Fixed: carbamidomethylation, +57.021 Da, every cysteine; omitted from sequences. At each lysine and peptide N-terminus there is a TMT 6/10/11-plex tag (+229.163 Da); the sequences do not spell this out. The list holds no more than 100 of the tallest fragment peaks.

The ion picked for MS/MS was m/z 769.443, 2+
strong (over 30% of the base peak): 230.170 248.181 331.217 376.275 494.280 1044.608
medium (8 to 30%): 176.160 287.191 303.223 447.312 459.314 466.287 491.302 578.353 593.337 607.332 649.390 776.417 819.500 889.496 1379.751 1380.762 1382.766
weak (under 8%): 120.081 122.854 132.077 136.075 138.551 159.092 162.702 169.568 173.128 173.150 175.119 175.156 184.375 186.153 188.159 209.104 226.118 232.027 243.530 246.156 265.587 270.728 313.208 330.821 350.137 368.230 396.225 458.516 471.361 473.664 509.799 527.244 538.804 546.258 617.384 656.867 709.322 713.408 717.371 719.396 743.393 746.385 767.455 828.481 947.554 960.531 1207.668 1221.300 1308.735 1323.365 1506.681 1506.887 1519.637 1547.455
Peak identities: {"y1 +K": 376.275, "y2 +A": 447.312, "y3 +M": 578.353, "y4 +A": 649.390, "y6 +GL": 819.500, "y7 +Q": 947.554, "y8 +P": 1044.608, "y9 +Y": 1207.668, "b1 +T": 331.217, "b2 +Y": 494.280, "b4 +PQ": 719.396, "b5 +G": 776.417, "b6 +L": 889.496, "b7 +A": 960.531, "a1": 303.223, "a2": 466.287, "int. PQ": 226.118, "int. PQGL": 396.225, "Imm-Y": 136.075, "tag ion": 230.170}
Putative IDs:
#1 TYPQGLAMAK, 99%
Theoretical neutral mass: 1536.8740 Da
Share of listed intensity explained: 58%
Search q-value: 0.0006
Protein: Ras-related C3 botulinum toxin substrate 1 (RAC1, P63000)
Measured neutral mass: 1536.871 Da
Peptide ends: one end was not made by the enzyme
Residues whose order the peaks leave open: none

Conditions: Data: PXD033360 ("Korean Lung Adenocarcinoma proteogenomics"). Organism(s): Homo sapiens. Proteolytic enzyme: trypsin. Peptides were fragmented with HCD and the spectra were recorded on Q Exactive.